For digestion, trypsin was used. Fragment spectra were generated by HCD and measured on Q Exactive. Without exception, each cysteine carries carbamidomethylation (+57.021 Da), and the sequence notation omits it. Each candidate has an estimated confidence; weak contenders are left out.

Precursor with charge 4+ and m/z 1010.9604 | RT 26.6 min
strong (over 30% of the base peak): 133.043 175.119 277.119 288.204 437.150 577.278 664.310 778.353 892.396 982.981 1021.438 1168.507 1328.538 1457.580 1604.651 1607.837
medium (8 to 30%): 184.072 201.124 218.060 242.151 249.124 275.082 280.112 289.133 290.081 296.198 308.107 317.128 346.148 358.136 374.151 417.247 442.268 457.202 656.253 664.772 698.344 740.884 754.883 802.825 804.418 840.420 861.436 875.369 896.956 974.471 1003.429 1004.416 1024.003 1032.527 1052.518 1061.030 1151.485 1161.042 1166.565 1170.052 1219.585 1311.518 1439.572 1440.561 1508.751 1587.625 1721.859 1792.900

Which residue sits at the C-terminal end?
Arginine, symbol R.

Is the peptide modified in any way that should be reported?
No modifications to list.

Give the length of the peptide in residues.
It has 35 residues.

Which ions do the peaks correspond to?
y1 +R = 175.119, y2 +I = 288.204, y3 +E = 417.247, y4 +C = 577.278, y5 +S = 664.310, y6 +N = 778.353, y7 +N = 892.396, y8 +E = 1021.438, y9 +F = 1168.507, y10 +C = 1328.538, y10++ = 664.772, y11 +E = 1457.580, y12 +F = 1604.651, y12++ = 802.825, b2 +LS = 201.124, b4 +LQ = 442.268, b12++ = 698.344, b13 +L = 1508.751, b13++ = 754.883, b14 +V = 1607.837, b14++ = 804.418, b15 +N = 1721.859, b15++ = 861.436, b16 +A = 1792.900, b16++ = 896.956, b18++ +GD = 982.981, b20++ +VG = 1061.030, y7-NH3 = 875.369, y8-H2O = 1003.429, y8-NH3 = 1004.416, y9-NH3 = 1151.485, y10-NH3 = 1311.518, y10-NH3++ = 656.253, y11-H2O = 1439.572, y11-NH3 = 1440.561, y12-NH3 = 1587.625, b3-H2O = 296.198, b18-NH3++ = 974.471, b19-NH3++ = 1024.003, b20-NH3++ = 1052.518, b22-NH3++ = 1161.042, int(GC) = 218.060, int(LQ) = 242.151, int(FE-CO) = 249.124, int(GCG) = 275.082, int(FE) = 277.119, int(CF-CO) = 280.112, int(EC) = 290.081, int(CF) = 308.107, int(VGC) = 317.128, int(ENN) = 358.136, int(VGCG) = 374.151, int(FEC) = 437.150, C(cam) immonium = 133.043

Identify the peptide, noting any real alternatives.
#1 LSLQNTAEIQHCLVNAGDVGCGVFECFENNSCEIR | secure, 99%

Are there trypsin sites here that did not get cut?
No missed sites.